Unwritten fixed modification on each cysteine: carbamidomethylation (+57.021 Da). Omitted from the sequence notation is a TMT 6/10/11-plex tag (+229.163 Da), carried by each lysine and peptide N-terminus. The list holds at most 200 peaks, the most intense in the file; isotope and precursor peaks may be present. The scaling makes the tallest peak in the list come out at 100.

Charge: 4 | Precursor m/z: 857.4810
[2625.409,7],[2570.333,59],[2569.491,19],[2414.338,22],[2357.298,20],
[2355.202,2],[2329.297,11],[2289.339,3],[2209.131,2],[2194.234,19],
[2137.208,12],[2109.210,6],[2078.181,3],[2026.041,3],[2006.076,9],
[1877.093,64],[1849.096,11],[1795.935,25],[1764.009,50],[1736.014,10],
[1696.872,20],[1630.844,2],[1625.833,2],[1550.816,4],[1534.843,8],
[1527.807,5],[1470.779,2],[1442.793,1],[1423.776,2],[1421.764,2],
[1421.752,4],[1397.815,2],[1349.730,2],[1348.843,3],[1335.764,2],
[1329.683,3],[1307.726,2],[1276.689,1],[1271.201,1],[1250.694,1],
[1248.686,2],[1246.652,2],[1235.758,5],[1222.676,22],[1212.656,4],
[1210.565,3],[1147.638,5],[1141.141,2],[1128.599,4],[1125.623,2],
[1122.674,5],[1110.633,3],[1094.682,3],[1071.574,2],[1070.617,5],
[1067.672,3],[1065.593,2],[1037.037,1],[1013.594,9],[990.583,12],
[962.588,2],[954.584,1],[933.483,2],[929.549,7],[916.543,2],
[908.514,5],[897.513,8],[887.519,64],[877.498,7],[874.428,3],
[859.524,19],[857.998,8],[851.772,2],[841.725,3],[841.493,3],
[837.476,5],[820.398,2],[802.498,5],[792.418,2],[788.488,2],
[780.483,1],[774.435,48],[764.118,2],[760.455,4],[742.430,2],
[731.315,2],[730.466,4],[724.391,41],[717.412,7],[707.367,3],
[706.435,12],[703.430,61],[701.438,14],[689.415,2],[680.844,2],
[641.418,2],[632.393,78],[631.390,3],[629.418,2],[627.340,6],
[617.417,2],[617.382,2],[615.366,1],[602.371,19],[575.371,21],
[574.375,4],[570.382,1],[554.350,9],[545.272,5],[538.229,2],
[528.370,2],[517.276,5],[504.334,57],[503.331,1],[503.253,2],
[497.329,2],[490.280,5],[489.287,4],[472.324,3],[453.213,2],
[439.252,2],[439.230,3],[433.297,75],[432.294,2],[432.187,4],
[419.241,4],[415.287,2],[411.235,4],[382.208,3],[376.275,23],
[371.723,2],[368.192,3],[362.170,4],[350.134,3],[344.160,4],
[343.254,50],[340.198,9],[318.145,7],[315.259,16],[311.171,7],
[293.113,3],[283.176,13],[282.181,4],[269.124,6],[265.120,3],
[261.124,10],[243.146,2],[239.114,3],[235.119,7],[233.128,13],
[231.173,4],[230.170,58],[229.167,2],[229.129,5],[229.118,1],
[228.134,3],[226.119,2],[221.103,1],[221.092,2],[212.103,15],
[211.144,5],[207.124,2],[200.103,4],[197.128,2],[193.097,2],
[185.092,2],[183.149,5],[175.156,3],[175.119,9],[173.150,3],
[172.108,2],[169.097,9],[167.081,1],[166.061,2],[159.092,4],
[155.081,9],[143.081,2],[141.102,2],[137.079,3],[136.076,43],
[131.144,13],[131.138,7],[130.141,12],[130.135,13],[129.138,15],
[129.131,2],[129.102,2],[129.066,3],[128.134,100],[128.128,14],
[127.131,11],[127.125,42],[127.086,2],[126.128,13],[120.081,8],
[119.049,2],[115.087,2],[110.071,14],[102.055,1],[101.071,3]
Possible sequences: {"LPGGYGLPYTTGKLPYGYGPGGVAGAAGK": 0.99}
Chemical formula: C152[13C]12H251N34[15N]3O42
Intensity explained: 67%
Bonds covered: 24 of 28
Source protein: Elastin (ELN, P15502)
Protein positions: 213-241
Organism: Homo sapiens
What each peak is: internal AG-CO = 101.071 | internal AA-CO = 115.087 | reporter = 126.128 | internal PG-CO = 127.086 | reporter = 127.125 | reporter = 127.131 | reporter = 128.128 | reporter = 128.134 | internal AG = 129.066 | reporter = 129.131 | reporter = 129.138 | reporter = 130.135 | reporter = 130.141 | reporter = 131.138 | reporter = 131.144 | immonium Y = 136.076 | immonium Y M+1 = 137.079 | internal AA = 143.081 | internal PG = 155.081 | internal LP-CO = 183.149 | internal GY-CO = 193.097 | internal AGA = 200.103 | internal LP = 211.144 | internal PGG = 212.103 | internal GY = 221.092 | internal GVA = 228.134 | whole tag = 230.170 | whole tag M+1 = 231.173 | internal PY-CO = 233.128 | internal PY = 261.124 | internal YT = 265.120 | internal GPGG = 269.124 | internal PGGV = 311.171 | a1 = 315.259 | internal PYG = 318.145 | b1 = 343.254 | internal PYT-H2O = 344.160 | internal PYT = 362.170 | y1 = 376.275 | internal PGGVA = 382.208 | y2-H2O = 415.287 | internal PGGYG = 432.187 | y2 = 433.297 | internal PGGVAG = 439.230 | b3 = 497.329 | y3 = 504.334 | internal GKL = 528.370 | internal PYGYG = 538.229 | internal PGGYGL = 545.272 | b4 = 554.350 | y4 = 575.371 | y5-NH3 = 615.366 | internal TTGK = 617.382 | internal TGKL = 629.418 | y5 = 632.393 | a5 = 689.415 | y6 = 703.430 | b5 = 717.412 | b6 = 774.435 | y7 = 802.498 | y8 = 859.524 | internal PYTTGK = 877.498 | b7 = 887.519 | y9 = 916.543 | y10 = 1013.594 | y11 = 1070.617 | b9 = 1147.638 | b10 = 1248.686 | b11 = 1349.730 | y15 = 1550.816 | a13 = 1736.014 | b13 = 1764.009 | a14 = 1849.096 | b14 = 1877.093 | y18 = 2078.181 | a16 = 2109.210 | b16 = 2137.208 | b17 = 2194.234 | a18 = 2329.297 | b18 = 2357.298 | b22 = 2625.409

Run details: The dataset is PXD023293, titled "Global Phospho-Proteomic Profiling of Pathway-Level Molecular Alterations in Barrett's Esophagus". Origin (species): Homo sapiens. Recorded for this sample: material: esophageal biopsy; multiplexed: Barrett's esophagus, paired adjacent normal and non-Barrett's control biopsies. Protease used: trypsin. The instrument in this experiment was Q Exactive HF-X. These are deconvoluted peaks, so an ion of higher charge, the precursor included, can appear at its 1+ m/z.